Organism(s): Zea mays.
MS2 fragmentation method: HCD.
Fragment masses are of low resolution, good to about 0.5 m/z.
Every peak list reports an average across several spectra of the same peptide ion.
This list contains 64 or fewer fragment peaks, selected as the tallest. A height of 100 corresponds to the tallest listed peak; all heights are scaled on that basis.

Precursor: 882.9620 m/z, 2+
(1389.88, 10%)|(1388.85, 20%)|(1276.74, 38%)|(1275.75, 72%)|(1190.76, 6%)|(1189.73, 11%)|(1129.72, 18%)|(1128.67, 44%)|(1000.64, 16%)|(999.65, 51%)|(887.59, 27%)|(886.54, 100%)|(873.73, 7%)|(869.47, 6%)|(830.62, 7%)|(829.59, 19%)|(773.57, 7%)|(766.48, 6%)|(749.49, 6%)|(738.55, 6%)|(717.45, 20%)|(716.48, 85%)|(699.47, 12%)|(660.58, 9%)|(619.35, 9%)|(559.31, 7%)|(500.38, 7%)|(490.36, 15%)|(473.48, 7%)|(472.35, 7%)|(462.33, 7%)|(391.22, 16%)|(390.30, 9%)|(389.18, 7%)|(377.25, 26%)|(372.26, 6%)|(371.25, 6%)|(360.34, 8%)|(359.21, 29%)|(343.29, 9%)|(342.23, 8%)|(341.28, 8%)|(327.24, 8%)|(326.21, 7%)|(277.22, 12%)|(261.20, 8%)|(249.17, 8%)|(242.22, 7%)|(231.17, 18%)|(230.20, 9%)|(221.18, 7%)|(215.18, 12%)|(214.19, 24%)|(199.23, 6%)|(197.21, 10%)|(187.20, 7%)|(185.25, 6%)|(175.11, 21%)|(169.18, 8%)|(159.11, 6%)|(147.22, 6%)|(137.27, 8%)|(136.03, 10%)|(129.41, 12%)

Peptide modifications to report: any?
No modification to report.

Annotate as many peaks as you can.
mz,ion
175.11,y(1)
221.18,a(2)
231.17,b(2)-H2O
249.17,b(2)
359.21,b(3)-H2O
377.25,b(3)
391.22,y(3)
462.33,a(4)
472.35,b(4)-H2O
490.36,b(4)
500.38,y(9) 2+
619.35,y(5)
699.47,y(6)-NH3
716.48,y(6)
717.45,y(6) 13C
738.55,a(6)
749.49,b(6)-NH3
766.48,b(6)
829.59,y(7)
830.62,y(7) 13C
869.47,y(8)-NH3
886.54,y(8)
887.59,y(8) 13C
999.65,y(9)
1000.64,y(9) 13C
1128.67,y(10)
1275.75,y(11)
1276.74,y(11) 13C
1388.85,y(12)
1389.88,y(12) 13C

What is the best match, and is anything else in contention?
FTQIFEIGIPVESER - 99%

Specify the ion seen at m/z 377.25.
m/z 377.25 represents b(3), namely the first 3 residues (FTQ), charge 1+.

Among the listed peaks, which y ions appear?
y1, y3, y5, y6, y7, y8, y9, y10, y11 and y12.

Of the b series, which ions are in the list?
b2, b3, b4 and b6.

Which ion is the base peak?
m/z 886.54 is labelled y(8), which refers to the last 8 residues (GIPVESER), charge 1+.